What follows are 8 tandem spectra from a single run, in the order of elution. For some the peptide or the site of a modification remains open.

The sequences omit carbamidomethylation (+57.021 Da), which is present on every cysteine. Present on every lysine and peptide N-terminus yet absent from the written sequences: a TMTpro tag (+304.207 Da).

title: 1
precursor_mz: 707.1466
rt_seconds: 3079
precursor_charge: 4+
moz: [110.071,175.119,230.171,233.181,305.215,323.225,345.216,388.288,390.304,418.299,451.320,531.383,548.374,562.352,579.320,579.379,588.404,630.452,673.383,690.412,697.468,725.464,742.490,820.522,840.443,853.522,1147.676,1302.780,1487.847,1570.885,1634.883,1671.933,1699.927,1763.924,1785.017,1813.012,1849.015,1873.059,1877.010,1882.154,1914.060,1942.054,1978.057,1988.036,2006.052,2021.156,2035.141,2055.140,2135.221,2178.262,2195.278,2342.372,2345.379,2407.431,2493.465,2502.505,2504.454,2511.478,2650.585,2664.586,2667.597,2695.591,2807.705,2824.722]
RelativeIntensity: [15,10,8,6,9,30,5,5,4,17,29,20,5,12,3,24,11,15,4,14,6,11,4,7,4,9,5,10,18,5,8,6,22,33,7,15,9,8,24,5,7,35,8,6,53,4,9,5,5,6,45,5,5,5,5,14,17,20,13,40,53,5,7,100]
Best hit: unidentified

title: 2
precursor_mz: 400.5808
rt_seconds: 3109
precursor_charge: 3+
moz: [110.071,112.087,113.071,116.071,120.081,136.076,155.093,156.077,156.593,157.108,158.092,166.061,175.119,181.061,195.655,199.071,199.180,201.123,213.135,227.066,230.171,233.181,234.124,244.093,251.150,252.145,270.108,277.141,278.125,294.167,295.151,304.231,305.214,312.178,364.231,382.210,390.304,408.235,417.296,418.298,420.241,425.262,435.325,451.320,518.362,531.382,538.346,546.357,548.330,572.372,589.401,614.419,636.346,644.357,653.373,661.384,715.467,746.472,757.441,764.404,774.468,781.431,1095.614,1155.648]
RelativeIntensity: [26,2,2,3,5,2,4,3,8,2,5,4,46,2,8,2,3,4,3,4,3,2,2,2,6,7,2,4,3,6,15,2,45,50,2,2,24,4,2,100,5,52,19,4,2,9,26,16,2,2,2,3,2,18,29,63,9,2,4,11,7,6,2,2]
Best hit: LQDLLHR picked at isotope +1
Posterior probability: 0.90
Formula: C47[13C]7H92N14[15N]2O14 | Calculated mass: 1197.7154 Da | Backbone bonds with an ion: 6 of 6
Ion assignments: 110.07 imm. H, 112.09 imm. R-NH3, 156.59 y(2)(2+), 157.11 y(1)-H2O, 158.09 y(1)-NH3, 175.12 y(1), 213.14 y(3)(2+), 244.09 int QD, 251.15 int LH, 294.17 y(2)-H2O, 295.15 y(2)-NH3, 305.21 tag ion, 312.18 y(2), 364.23 int LLH, 382.21 y(6)-H2O(2+), 390.30 a(1), 408.24 y(3)-NH3, 418.30 b(1), 425.26 y(3), 518.36 a(2), 538.35 y(4), 546.36 b(2), 636.35 y(5)-NH3, 644.36 b(3)-NH3, 653.37 y(5), 661.38 b(3), 746.47 a(4), 757.44 b(4)-NH3, 764.40 y(6)-NH3, 774.47 b(4), 781.43 y(6)

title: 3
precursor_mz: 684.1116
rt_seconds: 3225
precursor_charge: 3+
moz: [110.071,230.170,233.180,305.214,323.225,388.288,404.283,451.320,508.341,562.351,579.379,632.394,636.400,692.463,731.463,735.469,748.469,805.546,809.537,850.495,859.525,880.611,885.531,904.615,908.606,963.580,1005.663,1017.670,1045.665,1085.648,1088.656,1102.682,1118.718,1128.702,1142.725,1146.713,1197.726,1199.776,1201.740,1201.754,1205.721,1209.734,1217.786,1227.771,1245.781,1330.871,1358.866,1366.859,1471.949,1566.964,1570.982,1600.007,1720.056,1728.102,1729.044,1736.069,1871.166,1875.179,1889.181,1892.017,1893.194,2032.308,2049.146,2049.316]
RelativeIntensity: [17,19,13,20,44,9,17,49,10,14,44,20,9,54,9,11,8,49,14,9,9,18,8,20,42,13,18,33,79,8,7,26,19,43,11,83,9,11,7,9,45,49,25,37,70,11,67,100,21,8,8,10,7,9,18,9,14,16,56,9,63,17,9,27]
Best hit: no reliable match

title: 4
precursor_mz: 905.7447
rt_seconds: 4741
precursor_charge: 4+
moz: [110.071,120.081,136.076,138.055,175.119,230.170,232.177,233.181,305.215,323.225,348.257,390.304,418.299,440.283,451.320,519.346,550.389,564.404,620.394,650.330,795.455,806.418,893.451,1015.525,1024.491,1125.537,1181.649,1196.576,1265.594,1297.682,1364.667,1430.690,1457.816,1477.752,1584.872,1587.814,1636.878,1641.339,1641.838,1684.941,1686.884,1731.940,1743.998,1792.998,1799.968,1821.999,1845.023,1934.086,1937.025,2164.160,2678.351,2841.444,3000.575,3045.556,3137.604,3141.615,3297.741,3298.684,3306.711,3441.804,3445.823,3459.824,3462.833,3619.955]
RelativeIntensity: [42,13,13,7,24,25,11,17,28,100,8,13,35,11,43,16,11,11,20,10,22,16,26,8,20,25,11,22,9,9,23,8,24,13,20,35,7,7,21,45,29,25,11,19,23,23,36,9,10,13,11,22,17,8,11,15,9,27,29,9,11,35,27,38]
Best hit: none found

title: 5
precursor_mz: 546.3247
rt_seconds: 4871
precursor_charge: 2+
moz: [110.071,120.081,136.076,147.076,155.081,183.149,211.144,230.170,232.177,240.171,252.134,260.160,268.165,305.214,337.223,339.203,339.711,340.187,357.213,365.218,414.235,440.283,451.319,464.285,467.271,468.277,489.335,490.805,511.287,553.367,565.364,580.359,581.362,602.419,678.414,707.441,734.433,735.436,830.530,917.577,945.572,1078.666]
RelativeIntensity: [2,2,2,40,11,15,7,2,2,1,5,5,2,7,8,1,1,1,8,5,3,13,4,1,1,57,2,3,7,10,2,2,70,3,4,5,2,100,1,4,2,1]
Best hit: no reliable match

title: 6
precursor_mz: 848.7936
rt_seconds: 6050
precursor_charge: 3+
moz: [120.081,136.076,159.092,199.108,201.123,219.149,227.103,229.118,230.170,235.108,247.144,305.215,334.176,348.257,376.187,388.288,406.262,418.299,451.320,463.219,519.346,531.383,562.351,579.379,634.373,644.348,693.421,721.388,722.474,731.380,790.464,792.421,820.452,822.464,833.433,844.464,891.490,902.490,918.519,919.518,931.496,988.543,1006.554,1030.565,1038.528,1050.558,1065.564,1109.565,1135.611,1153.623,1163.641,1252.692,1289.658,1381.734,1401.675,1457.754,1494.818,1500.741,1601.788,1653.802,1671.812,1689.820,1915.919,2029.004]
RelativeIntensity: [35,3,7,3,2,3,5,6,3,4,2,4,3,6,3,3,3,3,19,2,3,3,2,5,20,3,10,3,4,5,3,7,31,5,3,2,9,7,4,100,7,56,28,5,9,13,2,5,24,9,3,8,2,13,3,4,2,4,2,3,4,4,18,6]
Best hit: no peptide assigned

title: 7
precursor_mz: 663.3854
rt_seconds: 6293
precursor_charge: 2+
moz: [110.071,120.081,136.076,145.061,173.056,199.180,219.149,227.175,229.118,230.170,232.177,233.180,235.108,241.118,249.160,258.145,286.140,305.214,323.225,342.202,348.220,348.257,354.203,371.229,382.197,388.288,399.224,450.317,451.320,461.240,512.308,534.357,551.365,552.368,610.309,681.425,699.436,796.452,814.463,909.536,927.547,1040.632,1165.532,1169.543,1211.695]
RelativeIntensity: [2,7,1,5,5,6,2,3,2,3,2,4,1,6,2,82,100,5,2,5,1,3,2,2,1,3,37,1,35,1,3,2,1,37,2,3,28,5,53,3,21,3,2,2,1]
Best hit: no reliable match

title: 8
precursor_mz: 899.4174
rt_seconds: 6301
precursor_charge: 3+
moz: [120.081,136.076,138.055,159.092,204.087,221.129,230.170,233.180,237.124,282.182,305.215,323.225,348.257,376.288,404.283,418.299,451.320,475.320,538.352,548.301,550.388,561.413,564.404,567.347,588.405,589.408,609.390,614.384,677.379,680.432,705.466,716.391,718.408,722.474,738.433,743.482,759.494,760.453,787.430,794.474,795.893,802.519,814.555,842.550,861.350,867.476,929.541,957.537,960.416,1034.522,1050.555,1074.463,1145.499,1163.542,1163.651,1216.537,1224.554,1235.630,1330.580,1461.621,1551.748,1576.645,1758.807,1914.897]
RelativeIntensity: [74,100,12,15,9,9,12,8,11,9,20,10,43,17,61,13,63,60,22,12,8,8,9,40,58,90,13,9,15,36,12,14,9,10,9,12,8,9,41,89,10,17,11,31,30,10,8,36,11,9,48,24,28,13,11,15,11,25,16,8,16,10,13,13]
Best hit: not identified

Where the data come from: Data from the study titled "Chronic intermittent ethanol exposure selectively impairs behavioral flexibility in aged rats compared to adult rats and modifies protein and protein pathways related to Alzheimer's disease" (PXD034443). Source organism: Rattus norvegicus. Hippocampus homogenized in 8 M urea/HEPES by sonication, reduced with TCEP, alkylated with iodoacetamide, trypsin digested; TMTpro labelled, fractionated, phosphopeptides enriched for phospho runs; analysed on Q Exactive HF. Conditions of this sample: material: hippocampus; time: aged (70 weeks old at start); tmt mix: ethanol gavage and water gavage rats; fraction: 8. Digest: trypsin. Recorded on Q Exactive HF.